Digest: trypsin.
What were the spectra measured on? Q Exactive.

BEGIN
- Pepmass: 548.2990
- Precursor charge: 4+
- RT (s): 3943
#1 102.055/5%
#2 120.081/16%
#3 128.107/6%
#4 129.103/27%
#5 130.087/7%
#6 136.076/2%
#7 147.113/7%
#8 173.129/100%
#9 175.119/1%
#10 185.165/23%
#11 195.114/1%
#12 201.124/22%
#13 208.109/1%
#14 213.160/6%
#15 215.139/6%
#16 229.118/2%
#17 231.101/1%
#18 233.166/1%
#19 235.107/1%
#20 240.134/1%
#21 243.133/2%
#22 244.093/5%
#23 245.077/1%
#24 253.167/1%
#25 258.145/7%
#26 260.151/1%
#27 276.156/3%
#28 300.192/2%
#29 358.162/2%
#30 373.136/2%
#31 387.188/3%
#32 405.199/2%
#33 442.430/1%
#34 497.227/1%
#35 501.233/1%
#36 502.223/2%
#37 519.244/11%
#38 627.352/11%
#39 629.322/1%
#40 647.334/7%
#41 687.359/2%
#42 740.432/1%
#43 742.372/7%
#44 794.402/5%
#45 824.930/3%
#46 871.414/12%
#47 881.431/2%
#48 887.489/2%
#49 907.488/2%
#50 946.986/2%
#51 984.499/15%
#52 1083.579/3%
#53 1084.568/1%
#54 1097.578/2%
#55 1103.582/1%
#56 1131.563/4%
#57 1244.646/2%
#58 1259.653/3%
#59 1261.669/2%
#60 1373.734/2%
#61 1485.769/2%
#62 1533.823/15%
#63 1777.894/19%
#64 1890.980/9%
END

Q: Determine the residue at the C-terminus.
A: K, that is, lysine.

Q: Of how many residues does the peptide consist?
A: 18 amino acid residues.

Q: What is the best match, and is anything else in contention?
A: SLVLEDLRELDLFKNEEK
Certainty: 99%

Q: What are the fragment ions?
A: y1+ (147.113), y2+ (276.156), y3+ (405.199), y4+ (519.244), y5+ (647.334), y6+ (794.402), y7+ (907.488), y12+ (1533.823), y13++ (824.930), y14+ (1777.894), y15+ (1890.980), b2+ (201.124), b3+ (300.192), y1-H2O+ (129.103), y1-NH3+ (130.087), y2-H2O+ (258.145), y3-H2O+ (387.188), y4-H2O+ (501.233), y5-H2O+ (629.322), a2+ (173.129), LV-CO internal (185.165), LV internal (213.160), LE-CO internal (215.139), DL internal (229.118), LE internal (243.133), NE internal (244.093), ED internal (245.077), LED internal (358.162), NEE internal (373.136), imm. E (102.055), imm. F (120.081)

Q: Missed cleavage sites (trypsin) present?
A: Number missed: 2, directly after R8 and K14.

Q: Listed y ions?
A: y1, y2, y3, y4, y5, y6, y7, y12, y13, y14 and y15.